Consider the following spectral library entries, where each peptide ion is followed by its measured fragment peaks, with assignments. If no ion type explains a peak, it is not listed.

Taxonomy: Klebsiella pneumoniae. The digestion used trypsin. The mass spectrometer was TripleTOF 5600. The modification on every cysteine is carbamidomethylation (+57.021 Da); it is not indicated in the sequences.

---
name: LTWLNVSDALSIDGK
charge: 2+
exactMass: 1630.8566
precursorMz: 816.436
mass_to_charge: [159.092, 383.207, 905.459, 519.279, 319.162, 204.134, 1118.579, 129.103, 703.401, 187.144, 432.244, 215.139, 186.124, 130.087, 401.218, 197.129, 147.113, 274.103, 1004.528, 414.217, 818.428, 1231.649, 632.363, 301.150, 387.188]
rel: [100, 34, 31, 30, 24, 19, 18, 17, 14, 14, 13, 11, 10, 10, 10, 10, 9, 9, 9, 8, 7, 6, 6, 6, 4]
ion: ["immonium W", "b(3)-H2O", "y(9)", "y(5)", "y(3)", "y(2)", "y(11)", "y(1)-H2O", "y(7)", "a(2)", "y(4)", "b(2)", "y(2)-H2O", "y(1)-NH3", "b(3)", "b(2)-H2O", "y(1)", "SDA internal", "y(10)", "WLN internal", "y(8)", "y(12)", "y(6)", "y(3)-H2O", "SDAL internal"]
Match confidence: secure, 99%

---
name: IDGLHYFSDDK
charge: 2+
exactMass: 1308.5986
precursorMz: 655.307
mass_to_charge: [110.072, 262.140, 129.102, 147.113, 130.086, 286.139, 774.329, 301.129, 229.118, 611.266, 308.172, 120.081, 464.200, 423.199, 456.198, 201.123, 273.135, 911.392, 508.286, 283.143, 536.283, 244.128, 699.345, 251.150, 377.166, 245.113, 541.249, 598.764, 671.349, 1081.490, 311.138]
rel: [100, 90, 74, 66, 52, 46, 36, 31, 28, 27, 22, 21, 20, 18, 17, 17, 17, 16, 15, 12, 12, 10, 9, 9, 8, 8, 7, 7, 6, 5, 5]
ion: ["immonium H", "y(2)", "y(1)-H2O", "y(1)", "y(1)-NH3", "b(3)", "y(6)", "HY internal", "b(2)", "y(5)", "GLH internal", "immonium F", "y(4)", "DGLH internal", "y(7)²⁺", "a(2)", "HY-CO internal", "y(7)", "a(5)", "YF-CO internal", "b(5)", "y(2)-H2O", "b(6)", "LH internal", "y(3)", "y(2)-NH3", "y(9)²⁺", "y(10)²⁺", "a(6)", "y(9)", "YF internal"]
Match confidence: secure, 99%